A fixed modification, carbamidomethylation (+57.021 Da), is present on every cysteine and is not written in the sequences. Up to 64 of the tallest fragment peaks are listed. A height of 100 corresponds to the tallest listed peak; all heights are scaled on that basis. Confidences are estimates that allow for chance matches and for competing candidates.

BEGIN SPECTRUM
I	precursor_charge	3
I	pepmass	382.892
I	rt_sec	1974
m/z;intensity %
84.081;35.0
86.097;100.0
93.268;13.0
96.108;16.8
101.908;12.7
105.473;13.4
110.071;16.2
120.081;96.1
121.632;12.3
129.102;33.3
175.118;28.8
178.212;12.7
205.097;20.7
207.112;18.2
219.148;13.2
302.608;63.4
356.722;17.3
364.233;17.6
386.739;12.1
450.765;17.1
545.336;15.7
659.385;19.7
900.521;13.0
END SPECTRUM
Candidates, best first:
- VFGALNKLER - 0.99
Modified residues: none; Elemental formula: C52H87N15O14; Matched intensity: 60%; Bonds covered: 5 of 9; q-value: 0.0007; Observed mass: 1145.654 Da; Order taken from the database: V1-F2, G3-A4, K7-E9
Interpreted peaks:
m/z 175.118: y1
m/z 545.336: y4
m/z 659.385: y5
m/z 386.739: y6^2+
m/z 900.521: y8
m/z 450.765: y8^2+
m/z 219.148: a2
m/z 205.097: int FG
m/z 84.081: imm(K-NH3)
m/z 86.097: imm(L/I)
m/z 120.081: imm(F)

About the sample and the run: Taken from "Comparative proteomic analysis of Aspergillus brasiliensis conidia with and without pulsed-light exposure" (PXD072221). Sample organism: Aspergillus brasiliensis CBS 101740. The proteins were cleaved with trypsin. Instrument of acquisition: Q Exactive HF.